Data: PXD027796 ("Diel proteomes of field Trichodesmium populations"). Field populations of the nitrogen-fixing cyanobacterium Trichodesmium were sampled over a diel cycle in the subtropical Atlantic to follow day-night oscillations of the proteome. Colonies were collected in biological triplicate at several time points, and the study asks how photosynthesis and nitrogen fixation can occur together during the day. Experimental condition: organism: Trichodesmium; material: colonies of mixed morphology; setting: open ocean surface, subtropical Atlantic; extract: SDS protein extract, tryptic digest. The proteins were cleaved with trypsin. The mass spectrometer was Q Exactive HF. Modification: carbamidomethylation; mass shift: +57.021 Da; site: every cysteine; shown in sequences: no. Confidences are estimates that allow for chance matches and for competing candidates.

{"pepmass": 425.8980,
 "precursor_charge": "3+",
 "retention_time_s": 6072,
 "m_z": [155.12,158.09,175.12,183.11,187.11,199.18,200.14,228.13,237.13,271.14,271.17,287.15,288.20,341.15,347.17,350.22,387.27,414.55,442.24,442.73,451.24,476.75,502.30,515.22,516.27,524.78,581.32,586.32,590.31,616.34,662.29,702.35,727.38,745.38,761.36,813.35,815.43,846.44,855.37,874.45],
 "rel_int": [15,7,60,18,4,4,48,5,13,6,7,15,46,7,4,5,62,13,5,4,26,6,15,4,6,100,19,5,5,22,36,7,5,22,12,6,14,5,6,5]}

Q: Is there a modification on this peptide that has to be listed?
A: No.

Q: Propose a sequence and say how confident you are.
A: NLFREGGDVIR
ID confidence: secure

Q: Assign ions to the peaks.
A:
175.12	y1
288.20	y2
387.27	y3
502.30	y4
616.34	y6
745.38	y7
451.24	y8(2+)
524.78	y9(2+)
581.32	y10(2+)
228.13	b2
158.09	y1-NH3
271.17	y2-NH3
727.38	y7-H2O
442.24	y8-H2O(2+)
442.73	y8-NH3(2+)
516.27	y9-NH3(2+)
200.14	a2